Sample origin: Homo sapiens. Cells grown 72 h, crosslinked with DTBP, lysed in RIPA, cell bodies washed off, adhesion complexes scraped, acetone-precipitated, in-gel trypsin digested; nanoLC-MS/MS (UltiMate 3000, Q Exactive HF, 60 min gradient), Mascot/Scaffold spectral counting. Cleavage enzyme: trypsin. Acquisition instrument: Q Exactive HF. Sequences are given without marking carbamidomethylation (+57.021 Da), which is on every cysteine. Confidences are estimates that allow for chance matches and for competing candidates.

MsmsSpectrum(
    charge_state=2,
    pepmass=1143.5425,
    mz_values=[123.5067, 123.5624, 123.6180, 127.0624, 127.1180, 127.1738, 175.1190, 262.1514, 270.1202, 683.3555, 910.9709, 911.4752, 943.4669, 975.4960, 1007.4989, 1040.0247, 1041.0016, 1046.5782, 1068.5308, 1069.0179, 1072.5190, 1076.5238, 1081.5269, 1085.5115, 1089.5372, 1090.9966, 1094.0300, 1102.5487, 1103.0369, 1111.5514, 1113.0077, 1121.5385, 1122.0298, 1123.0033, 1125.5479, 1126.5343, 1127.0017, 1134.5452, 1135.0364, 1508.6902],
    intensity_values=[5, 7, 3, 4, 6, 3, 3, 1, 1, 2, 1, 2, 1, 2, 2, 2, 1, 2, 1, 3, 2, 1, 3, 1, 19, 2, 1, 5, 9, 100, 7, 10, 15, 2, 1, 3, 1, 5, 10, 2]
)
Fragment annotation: y1 at 175.1190; y2 at 262.1514; y17++ at 1007.4989; b13 at 1508.6902; y17-CH4SO++ at 975.4960; precursor-H2O++ at 1134.5452; precursor-NH3++ at 1135.0364
Potential peptides: {"[Acetyl]-TEELNREVAGHTEQLQM[Oxidation]SR": 0.35}